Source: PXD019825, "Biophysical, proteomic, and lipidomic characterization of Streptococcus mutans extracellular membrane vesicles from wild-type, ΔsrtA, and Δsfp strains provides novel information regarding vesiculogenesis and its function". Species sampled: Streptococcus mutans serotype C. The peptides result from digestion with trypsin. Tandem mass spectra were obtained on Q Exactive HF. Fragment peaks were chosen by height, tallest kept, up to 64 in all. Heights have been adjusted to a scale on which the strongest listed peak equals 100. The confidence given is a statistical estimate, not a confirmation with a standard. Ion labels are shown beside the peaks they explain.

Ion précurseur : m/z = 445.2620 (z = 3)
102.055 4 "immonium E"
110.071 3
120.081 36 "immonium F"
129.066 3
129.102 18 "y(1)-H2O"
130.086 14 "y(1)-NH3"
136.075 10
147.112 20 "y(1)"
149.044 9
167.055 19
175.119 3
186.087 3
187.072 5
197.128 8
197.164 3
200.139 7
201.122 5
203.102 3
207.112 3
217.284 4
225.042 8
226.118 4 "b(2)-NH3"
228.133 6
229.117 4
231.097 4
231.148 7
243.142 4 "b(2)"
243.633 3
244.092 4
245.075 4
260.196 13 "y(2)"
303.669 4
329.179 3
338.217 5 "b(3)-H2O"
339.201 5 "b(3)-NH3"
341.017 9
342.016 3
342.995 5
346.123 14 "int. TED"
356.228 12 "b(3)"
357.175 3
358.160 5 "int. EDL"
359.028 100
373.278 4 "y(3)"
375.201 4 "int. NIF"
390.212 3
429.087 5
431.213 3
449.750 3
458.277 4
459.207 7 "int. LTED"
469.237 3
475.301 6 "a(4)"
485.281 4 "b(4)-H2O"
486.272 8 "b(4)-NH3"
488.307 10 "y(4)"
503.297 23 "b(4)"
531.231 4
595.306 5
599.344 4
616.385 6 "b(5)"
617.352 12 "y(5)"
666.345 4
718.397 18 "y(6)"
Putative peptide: KNIFLTEDLIK 0.99
Modifications: none | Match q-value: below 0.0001 | Precursor neutral mass: 1332.764 Da